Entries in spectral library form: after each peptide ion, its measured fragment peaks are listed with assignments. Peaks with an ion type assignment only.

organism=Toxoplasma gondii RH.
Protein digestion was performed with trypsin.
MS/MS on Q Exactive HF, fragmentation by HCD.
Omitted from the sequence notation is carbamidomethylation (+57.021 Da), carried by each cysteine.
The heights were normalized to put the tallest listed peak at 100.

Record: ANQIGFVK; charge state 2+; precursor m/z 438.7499
72.082 25 imm. V
84.045 13 imm. Q-NH3
84.081 20 imm. K-NH3
86.097 100 imm. L/I
87.056 12 imm. N
101.072 41 imm. Q
120.081 30 imm. F
129.103 32 y1-H2O
130.087 27 y1-NH3
147.113 54 y1
158.093 19 a2
169.061 40 b2-NH3
186.088 36 b2
228.171 7 y2-H2O
246.181 36 y2
297.120 13 b3-NH3
314.146 12 b3
318.182 13 internal IGF
393.251 8 y3
417.247 9 internal IGFV
450.271 81 y4
563.356 29 y5
674.388 18 y6-NH3
691.415 12 y6
Posterior probability: 0.99

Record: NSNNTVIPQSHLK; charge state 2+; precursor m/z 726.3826
101.072 7 imm. Q
110.072 16 imm. H
129.103 15 y1-H2O
147.112 8 y1
174.088 7 a2
202.083 18 b2
316.125 7 b3
338.185 7 internal SHL
397.257 7 y3
450.211 9 internal PQSH
484.292 6 y4
563.294 13 internal PQSHL
613.262 6 b6-NH3
709.403 100 y6
822.489 26 y7
921.549 12 y8
1022.594 8 y9
Posterior probability: 0.99